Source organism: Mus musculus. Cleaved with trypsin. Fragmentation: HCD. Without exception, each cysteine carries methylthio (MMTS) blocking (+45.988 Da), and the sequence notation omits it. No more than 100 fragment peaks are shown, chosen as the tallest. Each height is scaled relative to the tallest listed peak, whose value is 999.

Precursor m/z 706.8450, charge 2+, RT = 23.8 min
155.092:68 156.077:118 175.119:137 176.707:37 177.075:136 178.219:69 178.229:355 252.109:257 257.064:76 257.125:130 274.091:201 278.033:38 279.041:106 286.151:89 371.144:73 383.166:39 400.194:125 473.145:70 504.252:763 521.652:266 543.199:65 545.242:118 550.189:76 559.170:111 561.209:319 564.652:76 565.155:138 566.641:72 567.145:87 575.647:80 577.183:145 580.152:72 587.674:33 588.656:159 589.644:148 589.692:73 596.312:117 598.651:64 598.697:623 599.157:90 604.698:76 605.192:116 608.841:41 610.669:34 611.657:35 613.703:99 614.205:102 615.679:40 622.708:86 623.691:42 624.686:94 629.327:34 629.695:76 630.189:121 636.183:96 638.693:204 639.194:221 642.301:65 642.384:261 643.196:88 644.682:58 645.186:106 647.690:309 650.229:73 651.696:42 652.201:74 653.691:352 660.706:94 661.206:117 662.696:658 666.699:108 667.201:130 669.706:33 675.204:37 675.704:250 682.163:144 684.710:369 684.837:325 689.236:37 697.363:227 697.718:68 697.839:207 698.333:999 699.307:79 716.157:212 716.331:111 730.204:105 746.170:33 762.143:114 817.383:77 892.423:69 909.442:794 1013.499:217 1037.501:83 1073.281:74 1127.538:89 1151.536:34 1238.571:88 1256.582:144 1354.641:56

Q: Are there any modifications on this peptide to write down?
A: None to report.

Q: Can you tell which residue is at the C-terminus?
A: R, that is, arginine.

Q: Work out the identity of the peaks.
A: 175.119 is y_1, 504.252 is y_4, 716.331 is y_6, 817.383 is y_7, 1013.499 is y_9, 1127.538 is y_10, 1256.582 is y_11, 286.151 is b_2, 400.194 is b_3, 596.312 is b_5, 697.363 is b_6, 909.442 is b_8, 1037.501 is b_9, 1151.536 is b_10, 1238.571 is b_11, 699.307 is y_6-NH3, 383.166 is b_3-NH3, 892.423 is b_8-NH3, 697.839 is precursor-H2O 2+, 698.333 is precursor-NH3 2+

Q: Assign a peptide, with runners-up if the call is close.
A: RENPVTPDQNSR
Est. probability: 99%
Other candidates: none

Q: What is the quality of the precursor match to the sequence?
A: The computed m/z is 706.8475; the error is therefore -3.5 ppm.